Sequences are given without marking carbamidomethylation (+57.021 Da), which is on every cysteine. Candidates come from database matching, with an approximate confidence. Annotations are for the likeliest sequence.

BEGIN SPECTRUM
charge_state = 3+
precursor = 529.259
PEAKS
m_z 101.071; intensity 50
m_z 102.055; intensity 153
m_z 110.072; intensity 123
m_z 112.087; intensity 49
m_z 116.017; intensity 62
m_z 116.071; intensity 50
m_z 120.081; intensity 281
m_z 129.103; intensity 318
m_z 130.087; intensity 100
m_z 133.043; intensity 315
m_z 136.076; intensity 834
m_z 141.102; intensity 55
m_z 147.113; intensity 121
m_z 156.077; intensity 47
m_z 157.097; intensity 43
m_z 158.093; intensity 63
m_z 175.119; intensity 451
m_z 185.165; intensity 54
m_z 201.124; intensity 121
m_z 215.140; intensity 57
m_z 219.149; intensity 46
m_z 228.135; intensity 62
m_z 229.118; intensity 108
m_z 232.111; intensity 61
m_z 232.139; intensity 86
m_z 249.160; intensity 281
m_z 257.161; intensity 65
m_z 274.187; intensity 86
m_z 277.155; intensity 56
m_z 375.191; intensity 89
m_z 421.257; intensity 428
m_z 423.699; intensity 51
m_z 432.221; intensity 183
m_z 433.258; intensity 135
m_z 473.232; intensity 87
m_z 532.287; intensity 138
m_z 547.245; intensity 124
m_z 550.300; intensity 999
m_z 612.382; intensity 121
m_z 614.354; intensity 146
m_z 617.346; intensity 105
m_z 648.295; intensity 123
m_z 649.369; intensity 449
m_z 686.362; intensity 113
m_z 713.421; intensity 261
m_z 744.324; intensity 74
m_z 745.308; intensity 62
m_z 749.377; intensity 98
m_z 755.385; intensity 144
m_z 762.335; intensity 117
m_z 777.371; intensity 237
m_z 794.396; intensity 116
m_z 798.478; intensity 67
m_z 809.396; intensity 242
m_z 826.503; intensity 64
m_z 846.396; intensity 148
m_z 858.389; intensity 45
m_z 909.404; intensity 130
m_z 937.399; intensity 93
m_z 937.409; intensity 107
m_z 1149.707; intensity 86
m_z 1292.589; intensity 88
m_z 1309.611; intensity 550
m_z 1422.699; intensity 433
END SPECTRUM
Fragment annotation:
102.055,Imm-E
112.087,Imm-R-NH3
120.081,Imm-F
133.043,Imm-C(cam)
136.076,Imm-Y
158.093,y1-NH3
175.119,y1
201.124,internal VE-CO
229.118,internal VE
249.160,a2
257.161,y2-NH3
274.187,y2
277.155,b2
421.257,y3
433.258,b3
532.287,y4-H2O
550.300,y4
617.346,b5
649.369,y5
749.377,a6
777.371,b6
809.396,y6
909.404,a7
937.399,b7
1292.589,y10-NH3
1309.611,y10
1422.699,y11
What it could be:
#1 YLRPSCCVEFVR | 99%
Mods: only the fixed ones; Calculated monoisotopic mass: 1584.7541 Da; Matched intensity: 66%; Cleavages seen: 10 of 11; Protein match: SET domain-containing protein (Tb09.211.1620, Q38DZ4); Location: 171-182; Observed mass: 1584.755 Da

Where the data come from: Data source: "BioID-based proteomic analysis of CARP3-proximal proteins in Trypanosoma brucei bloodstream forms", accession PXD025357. Sample origin: Trypanosoma brucei. Conditions of this sample: material: cells; time: bloodstream form. Proteins were subjected to digestion with trypsin. Tandem mass spectra were obtained on Q Exactive. Note that fragments of known charge are reported as if singly charged.